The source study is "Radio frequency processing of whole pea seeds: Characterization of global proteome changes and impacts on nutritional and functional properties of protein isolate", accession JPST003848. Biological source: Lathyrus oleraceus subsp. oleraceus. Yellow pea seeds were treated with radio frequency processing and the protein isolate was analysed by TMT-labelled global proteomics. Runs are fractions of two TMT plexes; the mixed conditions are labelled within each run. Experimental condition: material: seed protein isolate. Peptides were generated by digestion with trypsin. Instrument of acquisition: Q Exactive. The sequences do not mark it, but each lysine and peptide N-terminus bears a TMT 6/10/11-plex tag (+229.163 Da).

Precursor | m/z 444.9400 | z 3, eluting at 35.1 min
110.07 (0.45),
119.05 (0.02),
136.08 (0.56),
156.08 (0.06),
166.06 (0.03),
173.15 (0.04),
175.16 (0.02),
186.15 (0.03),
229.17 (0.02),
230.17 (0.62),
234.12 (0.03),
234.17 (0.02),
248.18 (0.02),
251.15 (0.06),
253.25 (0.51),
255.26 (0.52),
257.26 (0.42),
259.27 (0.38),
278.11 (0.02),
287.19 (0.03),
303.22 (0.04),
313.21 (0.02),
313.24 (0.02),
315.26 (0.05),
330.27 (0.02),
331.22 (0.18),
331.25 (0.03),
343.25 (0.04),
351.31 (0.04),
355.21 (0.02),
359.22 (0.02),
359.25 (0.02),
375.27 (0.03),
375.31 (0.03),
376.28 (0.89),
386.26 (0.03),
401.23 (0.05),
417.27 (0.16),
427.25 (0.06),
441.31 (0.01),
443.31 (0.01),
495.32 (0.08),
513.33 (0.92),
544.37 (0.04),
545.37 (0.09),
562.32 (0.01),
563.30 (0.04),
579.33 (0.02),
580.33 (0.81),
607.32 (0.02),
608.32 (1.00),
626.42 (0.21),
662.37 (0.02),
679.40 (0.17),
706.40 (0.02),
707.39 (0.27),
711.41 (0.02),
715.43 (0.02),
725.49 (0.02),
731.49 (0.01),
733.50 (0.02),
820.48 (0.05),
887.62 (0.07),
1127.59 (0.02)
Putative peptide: TNYVLHK (0.98)
Modified residues: only the fixed ones; Error: +1.1 ppm; Bond coverage: 5 of 6; Measured neutral mass: 1331.798 Da; Order not shown by the fragments: N2-Y3
Assigned peaks:
* 110.07 = immonium H
* 136.08 = immonium Y
* 230.17 = intact tag
* 251.15 = int(LH)
* 278.11 = int(NY)
* 303.22 = a1
* 331.22 = b1
* 359.25 = y1-NH3
* 376.28 = y1
* 417.27 = a2
* 427.25 = b2-H2O
* 495.32 = y2-H2O
* 513.33 = y2
* 580.33 = a3
* 608.32 = b3
* 626.42 = y3
* 679.40 = a4
* 707.39 = b4
* 725.49 = y4
* 820.48 = b5